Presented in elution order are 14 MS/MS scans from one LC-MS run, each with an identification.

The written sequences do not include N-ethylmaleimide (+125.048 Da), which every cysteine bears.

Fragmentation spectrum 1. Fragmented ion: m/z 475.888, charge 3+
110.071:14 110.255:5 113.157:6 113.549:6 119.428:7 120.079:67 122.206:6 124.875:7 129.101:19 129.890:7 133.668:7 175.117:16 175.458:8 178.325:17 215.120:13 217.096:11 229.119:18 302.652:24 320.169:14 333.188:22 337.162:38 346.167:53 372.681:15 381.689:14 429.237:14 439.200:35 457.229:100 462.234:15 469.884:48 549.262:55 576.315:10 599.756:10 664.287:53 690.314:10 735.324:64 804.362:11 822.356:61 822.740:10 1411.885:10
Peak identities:
175.117,y1
333.188,y3
462.234,y4
549.262,y5
664.287,y6
735.324,y7
822.356,y8
320.169,b2
457.229,b3
229.119,b3++
302.652,b4++
346.167,b5++
381.689,b6++
439.200,b7++
337.162,b5-H2O++
372.681,b6-H2O++
429.237,a3
469.884,prec-H2O+++
110.071,Imm-H
120.079,Imm-F
Candidates, best first:
1. RYHFSADSEASR, 0.99

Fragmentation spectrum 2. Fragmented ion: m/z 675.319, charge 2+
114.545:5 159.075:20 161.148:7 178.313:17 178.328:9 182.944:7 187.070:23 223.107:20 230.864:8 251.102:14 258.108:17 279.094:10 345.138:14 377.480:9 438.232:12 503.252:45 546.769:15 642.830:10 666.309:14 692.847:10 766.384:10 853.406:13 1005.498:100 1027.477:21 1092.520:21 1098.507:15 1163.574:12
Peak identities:
438.232,y3
1005.498,y8
503.252,y8++
1092.520,y9
546.769,y9++
1163.574,y10
187.070,b2
258.108,b3
345.138,b4
159.075,a2
666.309,prec-H2O++
251.102,int. DY-CO
279.094,int. DY
Candidates, best first:
1. DAASPQQVDYQK, 0.90

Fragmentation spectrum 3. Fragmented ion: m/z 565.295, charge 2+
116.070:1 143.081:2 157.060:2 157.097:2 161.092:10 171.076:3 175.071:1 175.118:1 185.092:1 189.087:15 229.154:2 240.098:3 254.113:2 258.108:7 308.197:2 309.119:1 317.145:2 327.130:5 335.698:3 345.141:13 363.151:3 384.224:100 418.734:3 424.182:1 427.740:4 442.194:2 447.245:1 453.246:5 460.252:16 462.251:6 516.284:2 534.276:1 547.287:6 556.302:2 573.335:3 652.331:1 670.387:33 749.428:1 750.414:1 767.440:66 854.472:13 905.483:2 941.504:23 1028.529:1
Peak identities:
175.118,y1
460.252,y4
573.335,y5
670.387,y6
335.698,y6++
767.440,y7
384.224,y7++
854.472,y8
427.740,y8++
941.504,y9
1028.529,y10
189.087,b2
363.151,b4
749.428,y7-H2O
750.414,y7-NH3
418.734,y8-H2O++
462.251,y9-H2O++
171.076,b2-H2O
258.108,b3-H2O
345.141,b4-H2O
442.194,b5-H2O
652.331,b7-H2O
161.092,a2
157.060,int. SS-H2O
157.097,int. SP-CO
175.071,int. SS
185.092,int. SP
308.197,int. PPL
Candidates, best first:
1. TSSSPPLPTSR, 0.99

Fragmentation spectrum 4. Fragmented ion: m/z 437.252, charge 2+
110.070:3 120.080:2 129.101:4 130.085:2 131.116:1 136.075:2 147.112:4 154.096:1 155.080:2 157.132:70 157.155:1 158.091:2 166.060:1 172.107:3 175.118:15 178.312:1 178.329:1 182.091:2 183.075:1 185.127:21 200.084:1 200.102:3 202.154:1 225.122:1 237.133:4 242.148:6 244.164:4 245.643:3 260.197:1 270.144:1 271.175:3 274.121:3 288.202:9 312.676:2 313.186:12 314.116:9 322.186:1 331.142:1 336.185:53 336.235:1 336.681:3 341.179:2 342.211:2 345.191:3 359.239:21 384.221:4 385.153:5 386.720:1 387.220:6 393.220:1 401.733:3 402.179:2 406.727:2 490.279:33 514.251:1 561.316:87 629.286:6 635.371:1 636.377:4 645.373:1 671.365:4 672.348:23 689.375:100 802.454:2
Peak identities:
175.118,y1
288.202,y2
359.239,y3
490.279,y4
245.643,y4++
561.316,y5
689.375,y6
345.191,y6++
802.454,y7
401.733,y7++
185.127,b2
313.186,b3
384.221,b4
158.091,y1-NH3
271.175,y2-NH3
342.211,y3-NH3
237.133,y4-NH3++
672.348,y6-NH3
336.681,y6-NH3++
393.220,y7-NH3++
157.132,a2
172.107,int. QA-CO
200.102,int. QA
242.148,int. LQ
274.121,int. AMA
331.142,int. QAM
402.179,int. QAMA
Candidates, best first:
1. ALQAMAIR, 0.99

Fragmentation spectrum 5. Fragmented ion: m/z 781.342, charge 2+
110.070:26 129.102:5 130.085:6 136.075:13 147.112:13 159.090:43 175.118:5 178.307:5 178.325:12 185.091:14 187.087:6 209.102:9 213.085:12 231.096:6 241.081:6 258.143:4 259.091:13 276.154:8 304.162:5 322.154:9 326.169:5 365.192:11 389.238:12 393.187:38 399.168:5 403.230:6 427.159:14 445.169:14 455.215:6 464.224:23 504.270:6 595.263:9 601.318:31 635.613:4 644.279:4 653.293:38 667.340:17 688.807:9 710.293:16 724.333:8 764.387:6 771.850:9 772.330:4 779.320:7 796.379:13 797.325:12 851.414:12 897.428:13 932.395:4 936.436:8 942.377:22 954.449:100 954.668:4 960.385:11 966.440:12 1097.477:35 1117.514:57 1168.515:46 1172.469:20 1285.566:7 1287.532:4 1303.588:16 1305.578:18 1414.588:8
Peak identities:
175.118,y1
304.162,y2
403.230,y3
504.270,y4
667.340,y5
796.379,y6
897.428,y7
954.449,y8
1117.514,y9
1303.588,y10
259.091,b2
445.169,b3
936.436,y8-H2O
1285.566,y10-H2O
241.081,b2-H2O
427.159,b3-H2O
231.096,a2
772.330,prec-H2O++
136.075,Imm-Y
159.090,Imm-W
Candidates, best first:
1. EEWYGTEYTVER, 0.99

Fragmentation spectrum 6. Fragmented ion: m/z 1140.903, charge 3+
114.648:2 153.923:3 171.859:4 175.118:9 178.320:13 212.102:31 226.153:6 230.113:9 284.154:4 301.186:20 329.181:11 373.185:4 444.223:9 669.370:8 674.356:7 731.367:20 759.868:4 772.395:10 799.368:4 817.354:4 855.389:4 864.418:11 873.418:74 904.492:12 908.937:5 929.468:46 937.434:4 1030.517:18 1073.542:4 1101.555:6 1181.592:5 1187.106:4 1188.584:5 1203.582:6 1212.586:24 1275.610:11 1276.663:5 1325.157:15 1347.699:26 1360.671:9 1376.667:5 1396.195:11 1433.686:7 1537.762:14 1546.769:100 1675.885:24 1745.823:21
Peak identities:
175.118,y1
731.367,y7
929.468,y9
1030.517,y10
1101.555,y11
1188.584,y12
1275.610,y13
1376.667,y14
1433.686,y15
1745.823,y19
873.418,y19++
908.937,y20++
937.434,y21++
1212.586,y27++
1325.157,y29++
1360.671,y30++
1396.195,y31++
1546.769,y34++
230.113,b3
329.181,b4
772.395,b9
1675.885,b19
1073.542,b25++
864.418,y19-H2O++
1203.582,y27-H2O++
1537.762,y34-H2O++
212.102,b3-H2O
1187.106,b28-H2O++
301.186,a4
226.153,int. PK
373.185,int. PGFA
444.223,int. PGFAA
Candidates, best first:
1. ASAVPGFAAPKPPPSATGAPGGTGTSSATPTPGSSLDR, 0.90

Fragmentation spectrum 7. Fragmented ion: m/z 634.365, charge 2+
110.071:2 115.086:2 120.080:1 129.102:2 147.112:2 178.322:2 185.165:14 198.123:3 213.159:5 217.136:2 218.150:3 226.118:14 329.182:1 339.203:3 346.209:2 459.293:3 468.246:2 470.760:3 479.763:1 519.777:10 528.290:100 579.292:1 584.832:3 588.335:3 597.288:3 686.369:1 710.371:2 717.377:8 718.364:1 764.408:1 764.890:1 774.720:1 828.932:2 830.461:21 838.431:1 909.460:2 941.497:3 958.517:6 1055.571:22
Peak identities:
147.112,y1
218.150,y2
346.209,y3
459.293,y4
588.335,y5
717.377,y6
830.461,y7
958.517,y8
479.763,y8++
1055.571,y9
528.290,y9++
584.832,y10++
213.159,b2
129.102,y1-H2O
329.182,y3-NH3
941.497,y8-NH3
470.760,y8-H2O++
519.777,y9-NH3++
185.165,a2
198.123,int. PQ-CO
226.118,int. PQ
339.203,int. LPQ
468.246,int. PQLE
597.288,int. PQLEE
710.371,int. PQLEEI
Candidates, best first:
1. VLPQLEEIQAK, 0.99

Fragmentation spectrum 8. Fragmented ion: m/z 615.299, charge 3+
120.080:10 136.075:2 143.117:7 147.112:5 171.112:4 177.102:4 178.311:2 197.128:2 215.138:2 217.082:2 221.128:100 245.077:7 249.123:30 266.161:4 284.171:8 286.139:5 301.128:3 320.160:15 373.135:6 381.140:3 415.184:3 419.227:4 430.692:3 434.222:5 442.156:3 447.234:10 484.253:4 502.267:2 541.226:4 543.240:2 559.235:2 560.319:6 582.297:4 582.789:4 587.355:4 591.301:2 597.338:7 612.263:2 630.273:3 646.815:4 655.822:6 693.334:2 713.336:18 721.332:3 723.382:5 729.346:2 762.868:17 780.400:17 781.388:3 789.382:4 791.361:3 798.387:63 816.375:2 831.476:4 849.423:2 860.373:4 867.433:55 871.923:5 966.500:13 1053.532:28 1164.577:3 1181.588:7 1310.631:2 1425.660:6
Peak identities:
147.112,y1
284.171,y2
447.234,y3
560.319,y4
723.382,y5
780.400,y6
867.433,y7
434.222,y7++
966.500,y8
1053.532,y9
1181.588,y10
591.301,y10++
1310.631,y11
655.822,y11++
1425.660,y12
713.336,y12++
762.868,y13++
798.387,y14++
871.923,y15++
249.123,b2
320.160,b3
419.227,b4
791.361,b7
266.161,y2-H2O
849.423,y7-H2O
1164.577,y10-NH3
582.297,y10-H2O++
582.789,y10-NH3++
646.815,y11-H2O++
789.382,y14-H2O++
860.373,b8-H2O
221.128,a2
143.117,int. AV-CO
171.112,int. AV
217.082,int. DE-CO
245.077,int. DE
286.139,int. AVD
301.128,int. YH
373.135,int. DEQ
415.184,int. AVDE
120.080,Imm-F
136.075,Imm-Y
Candidates, best first:
1. TFAVDEQSVSGYIYHK, 0.99

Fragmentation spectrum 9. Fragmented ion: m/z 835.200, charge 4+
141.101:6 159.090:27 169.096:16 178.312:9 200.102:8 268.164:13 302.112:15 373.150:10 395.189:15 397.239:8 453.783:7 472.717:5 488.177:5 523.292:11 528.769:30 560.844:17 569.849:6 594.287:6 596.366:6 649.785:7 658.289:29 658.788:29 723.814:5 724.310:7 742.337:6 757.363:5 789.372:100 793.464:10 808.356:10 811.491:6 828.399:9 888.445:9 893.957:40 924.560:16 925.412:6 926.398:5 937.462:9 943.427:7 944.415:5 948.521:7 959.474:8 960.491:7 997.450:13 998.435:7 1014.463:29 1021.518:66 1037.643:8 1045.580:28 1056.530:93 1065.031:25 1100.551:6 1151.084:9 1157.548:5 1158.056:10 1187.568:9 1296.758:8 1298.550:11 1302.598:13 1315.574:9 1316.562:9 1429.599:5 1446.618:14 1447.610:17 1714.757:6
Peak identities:
948.521,y8
1045.580,y9
523.292,y9++
893.957,y17++
937.462,y18++
1021.518,y20++
1065.031,y21++
1100.551,y22++
1151.084,y23++
924.560,b9
1037.643,b10
569.849,b11++
1296.758,b13
793.464,b8-H2O
397.239,b8-H2O++
453.783,b9-H2O++
560.844,b11-H2O++
596.366,b12-H2O++
200.102,int. GAA
Candidates, best first:
1. RLIQGAATLLTASPASPPSSSASQPPSPELHLR, 0.90

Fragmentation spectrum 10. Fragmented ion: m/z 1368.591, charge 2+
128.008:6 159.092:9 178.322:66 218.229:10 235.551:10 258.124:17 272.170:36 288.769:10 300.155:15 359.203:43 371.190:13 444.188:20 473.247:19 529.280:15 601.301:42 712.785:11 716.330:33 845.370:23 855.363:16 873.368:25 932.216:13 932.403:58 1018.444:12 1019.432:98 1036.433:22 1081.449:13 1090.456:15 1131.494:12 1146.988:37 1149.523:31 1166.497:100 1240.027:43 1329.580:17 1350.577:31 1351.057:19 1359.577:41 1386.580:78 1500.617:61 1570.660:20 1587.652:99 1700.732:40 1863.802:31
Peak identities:
272.170,y2
359.203,y3
473.247,y4
601.301,y5
716.330,y6
845.370,y7
932.403,y8
1019.432,y9
1166.497,y10
1329.580,y11
1386.580,y12
1500.617,y13
1587.652,y14
1700.732,y15
1863.802,y16
1018.444,y18++
1090.456,y20++
1146.988,y21++
1240.027,y23++
258.124,b2
444.188,b4
873.368,b9
1036.433,b10
1149.523,b11
1350.577,b13
1570.660,b15
1081.449,y20-H2O++
855.363,b9-H2O
1131.494,b11-H2O
1359.577,prec-H2O++
300.155,int. GEL
371.190,int. AGEL
159.092,Imm-W
Candidates, best first:
1. WAGELGSGDYLSNGYFSSEDQNSPR, 0.98

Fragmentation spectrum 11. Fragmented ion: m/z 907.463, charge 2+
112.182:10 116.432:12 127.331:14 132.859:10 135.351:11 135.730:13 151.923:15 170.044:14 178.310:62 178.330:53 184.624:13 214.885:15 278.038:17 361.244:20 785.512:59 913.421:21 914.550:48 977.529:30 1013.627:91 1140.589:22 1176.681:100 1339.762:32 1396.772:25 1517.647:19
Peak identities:
361.244,y3
785.512,y7
914.550,y8
1013.627,y9
1176.681,y10
1339.762,y11
1396.772,y12
Candidates, best first:
1. GDASSGYYVEPTIILTK, 0.90

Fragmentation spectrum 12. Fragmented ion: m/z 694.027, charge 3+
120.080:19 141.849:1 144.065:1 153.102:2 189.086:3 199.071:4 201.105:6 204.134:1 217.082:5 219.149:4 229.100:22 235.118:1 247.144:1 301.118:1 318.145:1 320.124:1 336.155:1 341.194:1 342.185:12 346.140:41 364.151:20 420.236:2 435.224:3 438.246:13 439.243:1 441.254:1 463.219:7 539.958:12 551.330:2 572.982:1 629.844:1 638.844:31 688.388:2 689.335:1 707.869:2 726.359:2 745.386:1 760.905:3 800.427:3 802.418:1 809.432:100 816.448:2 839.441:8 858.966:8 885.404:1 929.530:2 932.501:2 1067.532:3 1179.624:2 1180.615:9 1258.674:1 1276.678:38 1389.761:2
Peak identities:
204.134,y2
341.194,y3
438.246,y4
551.330,y5
688.388,y6
816.448,y7
929.530,y8
1179.624,y10
1276.678,y11
638.844,y11++
1389.761,y12
760.905,y13++
809.432,y14++
858.966,y15++
572.982,y15+++
932.501,y16++
217.082,b2
364.151,b3
463.219,b4
420.236,y4-H2O
1258.674,y11-H2O
629.844,y11-H2O++
800.427,y14-H2O++
199.071,b2-H2O
346.140,b3-H2O
189.086,a2
336.155,a3
435.224,a4
201.105,int. PM-CO
219.149,int. FV-CO
229.100,int. PM
235.118,int. PH
247.144,int. FV
342.185,int. PMI
441.254,int. VPMI
689.335,int. PMIPSY
726.359,int. PSYIQH
120.080,Imm-F
Candidates, best first:
1. DTFVPMIPSYIQHIPHGK, 0.99

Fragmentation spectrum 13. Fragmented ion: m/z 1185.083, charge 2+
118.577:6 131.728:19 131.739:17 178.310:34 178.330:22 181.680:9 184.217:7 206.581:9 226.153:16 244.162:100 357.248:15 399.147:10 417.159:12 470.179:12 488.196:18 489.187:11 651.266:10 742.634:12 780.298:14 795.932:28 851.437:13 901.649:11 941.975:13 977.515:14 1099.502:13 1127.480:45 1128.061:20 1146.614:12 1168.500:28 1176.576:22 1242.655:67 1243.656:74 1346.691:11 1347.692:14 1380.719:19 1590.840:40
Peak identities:
244.162,y2
357.248,y3
1242.655,y11
417.159,b4
488.196,b5
651.266,b6
780.298,b7
1127.480,b10
226.153,y2-H2O
851.437,y15-NH3++
399.147,b4-H2O
470.179,b5-H2O
1099.502,a10
1176.576,prec-NH3++
1243.656,y11 M+1
Candidates, best first:
1. DATEAYEPIHPPGTLEQYLPK, 0.90

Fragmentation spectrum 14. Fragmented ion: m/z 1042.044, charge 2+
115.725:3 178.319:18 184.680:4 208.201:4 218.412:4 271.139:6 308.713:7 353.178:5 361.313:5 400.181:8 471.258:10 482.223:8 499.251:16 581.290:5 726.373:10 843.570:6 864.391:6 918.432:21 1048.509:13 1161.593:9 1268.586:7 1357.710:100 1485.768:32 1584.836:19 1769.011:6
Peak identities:
864.391,y7
1048.509,y9
1161.593,y10
581.290,y10++
1357.710,y12
1485.768,y13
1584.836,y14
400.181,b4
499.251,b5
726.373,b7
482.223,b5-NH3
471.258,a5
271.139,int. GNV
Candidates, best first:
1. VEGNVVQPVLLANVTEDMR, 0.90

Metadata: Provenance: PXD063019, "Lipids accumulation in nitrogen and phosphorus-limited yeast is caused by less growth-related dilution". The study's record names Yarrowia lipolytica and Rhodotorula toruloides. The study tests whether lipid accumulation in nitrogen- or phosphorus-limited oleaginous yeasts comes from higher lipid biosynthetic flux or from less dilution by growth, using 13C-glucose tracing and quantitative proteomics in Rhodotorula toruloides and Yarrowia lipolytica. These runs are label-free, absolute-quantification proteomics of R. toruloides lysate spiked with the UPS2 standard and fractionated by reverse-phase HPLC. The protein sample was treated with trypsin for digestion. Fragmentation by HCD.